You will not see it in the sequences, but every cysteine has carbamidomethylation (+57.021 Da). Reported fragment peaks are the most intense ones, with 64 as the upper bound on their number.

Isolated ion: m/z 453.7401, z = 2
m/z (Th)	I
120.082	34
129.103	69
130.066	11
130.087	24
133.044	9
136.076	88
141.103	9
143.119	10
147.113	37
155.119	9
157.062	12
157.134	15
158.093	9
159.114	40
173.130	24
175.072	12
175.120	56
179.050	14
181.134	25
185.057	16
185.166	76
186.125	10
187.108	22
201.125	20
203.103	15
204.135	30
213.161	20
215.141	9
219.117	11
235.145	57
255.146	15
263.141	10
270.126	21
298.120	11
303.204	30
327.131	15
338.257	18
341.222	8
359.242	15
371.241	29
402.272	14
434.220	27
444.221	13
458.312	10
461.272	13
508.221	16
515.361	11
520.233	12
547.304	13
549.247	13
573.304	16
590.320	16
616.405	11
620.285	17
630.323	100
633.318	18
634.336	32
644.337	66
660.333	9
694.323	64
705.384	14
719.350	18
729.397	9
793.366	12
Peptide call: YVASDVPR (0.98)
Theoretical neutral mass: 905.4607 Da | Precursor error: +5.5 ppm | Explained intensity: 23% | Precursor neutral mass: 905.466 Da | Residues whose order the peaks leave open: Y1-V2, S4-D5, V6-P7
Fragment ions:
- Imm-Y, 136.076
- y6, 644.337
- a2, 235.145
- y1, 175.120
- y3, 371.241
- y5, 573.304
- y2-NH3, 255.146
- b2, 263.141
- y1-NH3, 158.093

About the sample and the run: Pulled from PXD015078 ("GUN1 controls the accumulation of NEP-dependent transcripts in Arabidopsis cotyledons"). Organism: Arabidopsis thaliana. Recorded for this sample: strain: Col-0; genotype: wild type; material: seedlings (cotyledons); treatment: none (no lincomycin); time: 6 days after sowing; extract: soluble protein fraction. Enzymatic digestion was performed using trypsin. Instrument of acquisition: Q Exactive.